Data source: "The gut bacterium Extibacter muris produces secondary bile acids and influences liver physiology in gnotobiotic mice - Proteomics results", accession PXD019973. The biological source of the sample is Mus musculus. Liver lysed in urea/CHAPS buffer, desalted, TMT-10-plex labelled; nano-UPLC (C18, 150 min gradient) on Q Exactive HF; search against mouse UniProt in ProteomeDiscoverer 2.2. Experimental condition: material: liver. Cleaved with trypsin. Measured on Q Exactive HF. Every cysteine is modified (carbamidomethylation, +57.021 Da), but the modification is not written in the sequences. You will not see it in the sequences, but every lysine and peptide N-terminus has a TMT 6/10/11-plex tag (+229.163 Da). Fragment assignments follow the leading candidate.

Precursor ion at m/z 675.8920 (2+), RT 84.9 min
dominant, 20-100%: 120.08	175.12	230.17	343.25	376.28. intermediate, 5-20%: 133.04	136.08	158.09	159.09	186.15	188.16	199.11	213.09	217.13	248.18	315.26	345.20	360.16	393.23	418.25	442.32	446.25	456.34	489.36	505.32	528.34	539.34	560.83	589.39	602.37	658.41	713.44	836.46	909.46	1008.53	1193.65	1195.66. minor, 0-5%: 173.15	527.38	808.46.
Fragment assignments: 175.12 (y1 +R), 909.46 (y8), 1008.53 (y9 +V), 343.25 (b1 +L), 442.32 (b2 +V), 589.39 (b3 +F), 836.46 (b5 +SC), 158.09 (y1-NH3), 658.41 (b4-H2O), 315.26 (a1), 808.46 (a5), 120.08 (imm. F), 133.04 (imm. C(cam)), 230.17 (tag ion)
Proposed peptide: LVFSCLAGVR - 99%
PTMs: only the fixed ones
Calculated monoisotopic mass: 1349.7692 Da
Intensity explained: 53%
Bond coverage: 5 of 9
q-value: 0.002
Protein: Thiosulfate sulfurtransferase/rhodanese-like domain-containing protein 3 (Tstd3, Q9D0B5)
Residues: 110-119
Organism: Mus musculus
Observed mass: 1349.769 Da
Order not shown by the fragments: S4-C5, L6-V9